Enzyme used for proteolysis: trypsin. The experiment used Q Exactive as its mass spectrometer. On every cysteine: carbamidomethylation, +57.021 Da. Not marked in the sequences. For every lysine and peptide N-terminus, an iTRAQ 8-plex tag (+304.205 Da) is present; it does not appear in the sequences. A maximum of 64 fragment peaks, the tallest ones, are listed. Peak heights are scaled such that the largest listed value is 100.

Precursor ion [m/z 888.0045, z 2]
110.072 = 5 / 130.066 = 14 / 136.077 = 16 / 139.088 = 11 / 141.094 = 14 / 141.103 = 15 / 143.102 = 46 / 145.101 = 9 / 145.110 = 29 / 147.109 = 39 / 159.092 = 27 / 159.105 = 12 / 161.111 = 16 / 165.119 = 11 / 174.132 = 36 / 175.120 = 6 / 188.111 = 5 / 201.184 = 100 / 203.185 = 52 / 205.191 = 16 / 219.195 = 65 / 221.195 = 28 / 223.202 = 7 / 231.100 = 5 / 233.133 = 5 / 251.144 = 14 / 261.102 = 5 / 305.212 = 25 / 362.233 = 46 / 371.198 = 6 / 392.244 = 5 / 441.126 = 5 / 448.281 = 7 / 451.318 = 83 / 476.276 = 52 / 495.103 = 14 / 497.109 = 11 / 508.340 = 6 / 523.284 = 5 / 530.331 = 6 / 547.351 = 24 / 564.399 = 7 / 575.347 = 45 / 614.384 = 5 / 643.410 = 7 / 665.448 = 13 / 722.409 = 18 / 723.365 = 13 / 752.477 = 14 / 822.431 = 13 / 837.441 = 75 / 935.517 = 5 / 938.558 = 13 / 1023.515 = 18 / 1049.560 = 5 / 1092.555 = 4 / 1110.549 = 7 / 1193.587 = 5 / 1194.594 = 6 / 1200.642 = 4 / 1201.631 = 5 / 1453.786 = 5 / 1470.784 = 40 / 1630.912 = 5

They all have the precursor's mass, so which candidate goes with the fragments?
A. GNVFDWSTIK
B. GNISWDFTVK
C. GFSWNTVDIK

A, which is GNVFDWSTIK. Matching the b and y ions to the spectrum gives 13 for A, 3 for B and 3 for C.

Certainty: 90%
Marked peaks: 451.318 y1+ | 564.399 y2+ | 665.448 y3+ | 752.477 y4+ | 938.558 y5+ | 1200.642 y7+ | 362.233 b1+ | 476.276 b2+ | 575.347 b3+ | 722.409 b4+ | 837.441 b5+ | 1023.515 b6+ | 1110.549 b7+ | 1193.587 b8-H2O+ | 448.281 a2+ | 547.351 a3+ | 159.092 immonium W | 305.212 intact tag | 1194.594 b8-H2O+ 13C